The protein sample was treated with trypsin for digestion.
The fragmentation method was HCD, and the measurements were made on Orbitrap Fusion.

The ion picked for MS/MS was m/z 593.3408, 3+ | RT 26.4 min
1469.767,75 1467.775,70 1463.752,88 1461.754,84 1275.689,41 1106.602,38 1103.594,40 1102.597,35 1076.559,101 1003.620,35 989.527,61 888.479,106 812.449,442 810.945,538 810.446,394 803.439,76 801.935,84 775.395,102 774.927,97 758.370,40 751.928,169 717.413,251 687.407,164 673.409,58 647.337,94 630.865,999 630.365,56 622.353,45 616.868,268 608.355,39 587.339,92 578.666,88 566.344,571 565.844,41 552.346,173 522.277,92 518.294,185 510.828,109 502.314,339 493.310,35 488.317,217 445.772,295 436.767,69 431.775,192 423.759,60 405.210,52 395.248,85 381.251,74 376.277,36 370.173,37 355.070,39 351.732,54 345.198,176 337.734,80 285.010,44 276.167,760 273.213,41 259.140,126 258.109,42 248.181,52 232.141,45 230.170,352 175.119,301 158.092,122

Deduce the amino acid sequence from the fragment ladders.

The precursor at m/z 593.3408 with charge 3+ has a neutral mass of 1777.001 Da.

For the y series, read from the C-terminus and start from water plus a proton (19.018):
y1 175.119: +156.101 = R
y2 276.167: +101.048 = T
y3 405.210: +129.043 = E
y4 518.294: +113.084 = L/I
y5 647.337: +129.043 = E
y6 775.395: +128.058 = Q
y7 888.479: +113.084 = L/I
y8 989.527: +101.048 = T
y9 1076.559: +87.032 = S
Beyond the last y ion, up to the whole peptide (MH+): 701.45 = possibly D + K(+229.16), after taking off the terminal +229.16 (order not shown)

b series read N-terminus first; origin at a proton (1.007):
b1 345.198: +344.191 = D with the terminal +229.16
b? 1003.620: +658.422 = residues left unassigned

The complement of y 1076.559 lies 357.26 from b 345.198: K(+229.16)

The peptide in the match is [TMT6plex]-DK[TMT6plex]STLQEIETR, at 1776.999 Da by calculation. These steps cannot tell L from I.

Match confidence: 99%
Labelled peaks: 175.119 is y1; 276.167 is y2; 405.210 is y3; 518.294 is y4; 647.337 is y5; 775.395 is y6; 888.479 is y7; 989.527 is y8; 1076.559 is y9; 717.413 is y10++; 345.198 is b1; 351.732 is b2++; 395.248 is b3++; 445.772 is b4++; 1003.620 is b5; 502.314 is b5++; 566.344 is b6++; 630.865 is b7++; 687.407 is b8++; 751.928 is b9++; 158.092 is y1-NH3; 259.140 is y2-NH3; 758.370 is y6-NH3; 436.767 is b4-H2O++; 493.310 is b5-H2O++; 622.353 is b7-NH3++; 587.339 is parent-H2O+++; 258.109 is QE internal; 230.170 is intact tag